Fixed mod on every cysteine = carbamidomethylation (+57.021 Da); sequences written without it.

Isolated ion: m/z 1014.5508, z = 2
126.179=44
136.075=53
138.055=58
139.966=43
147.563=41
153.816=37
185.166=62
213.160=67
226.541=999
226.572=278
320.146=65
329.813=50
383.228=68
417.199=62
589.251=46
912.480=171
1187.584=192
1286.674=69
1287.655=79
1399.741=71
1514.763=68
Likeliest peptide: VITSIDLVSSTPTFSFVSK (confidence 0.90)
Molecular formula: C93H150N20O30
Theoretical neutral mass: 2027.0827 Da
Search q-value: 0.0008
Stretches of unproven order: V1-I2, T3-I5, S9-T11, P12-K19
Ion assignments:
a2: 185.17
b2: 213.16
b4-H2O: 383.23
int TSID: 417.20
y8: 912.48
y11: 1187.58
y12: 1286.67
y13: 1399.74
y14: 1514.76

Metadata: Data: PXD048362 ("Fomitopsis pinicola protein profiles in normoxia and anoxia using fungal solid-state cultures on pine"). Material from Fomitopsis pinicola was analysed. enzyme=trypsin. Measured on Orbitrap Exploris 480.